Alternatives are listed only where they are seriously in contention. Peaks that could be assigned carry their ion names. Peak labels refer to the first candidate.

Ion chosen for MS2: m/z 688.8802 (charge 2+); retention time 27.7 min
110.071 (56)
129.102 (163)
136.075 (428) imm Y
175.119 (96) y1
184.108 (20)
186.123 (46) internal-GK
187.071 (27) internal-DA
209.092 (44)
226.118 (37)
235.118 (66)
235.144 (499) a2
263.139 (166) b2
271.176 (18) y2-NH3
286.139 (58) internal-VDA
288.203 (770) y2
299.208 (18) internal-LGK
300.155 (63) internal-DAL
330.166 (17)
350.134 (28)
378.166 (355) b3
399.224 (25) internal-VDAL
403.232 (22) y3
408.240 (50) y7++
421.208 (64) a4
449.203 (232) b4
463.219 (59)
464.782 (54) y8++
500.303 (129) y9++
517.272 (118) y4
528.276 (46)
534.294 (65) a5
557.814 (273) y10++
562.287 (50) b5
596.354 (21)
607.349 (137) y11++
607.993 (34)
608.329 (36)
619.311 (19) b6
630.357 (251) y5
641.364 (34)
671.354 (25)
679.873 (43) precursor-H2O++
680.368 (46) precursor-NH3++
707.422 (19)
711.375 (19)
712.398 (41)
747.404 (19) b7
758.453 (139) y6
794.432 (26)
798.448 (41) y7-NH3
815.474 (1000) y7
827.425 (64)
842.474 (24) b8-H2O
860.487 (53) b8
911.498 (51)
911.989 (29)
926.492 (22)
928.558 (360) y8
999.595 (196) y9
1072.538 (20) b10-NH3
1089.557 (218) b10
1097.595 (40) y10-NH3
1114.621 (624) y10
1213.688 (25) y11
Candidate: YVDALGKLNDLR
Estimated probability: 0.99
PTMs: none
Molecular formula: C61H101N17O19
Theoretical neutral mass: 1375.7460 Da
Precursor error: -0.1 ppm
Cleavages seen: 11 of 11
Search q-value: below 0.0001
Organism: Akkermansia muciniphila
Precursor neutral mass: 1375.746 Da

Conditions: This one is from Akkermansia muciniphila ATCC BAA-835. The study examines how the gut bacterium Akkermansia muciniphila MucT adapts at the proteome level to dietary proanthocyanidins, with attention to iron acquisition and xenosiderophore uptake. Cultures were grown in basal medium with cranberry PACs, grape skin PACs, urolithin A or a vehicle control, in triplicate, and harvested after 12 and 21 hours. Sample conditions: strain: MucT (ATCC BAA-835); material: cells; medium: basal medium; treatment: vehicle control; time: 21 h. For digestion, trypsin was used. Spectra were recorded on Orbitrap Exploris 480 using HCD fragmentation.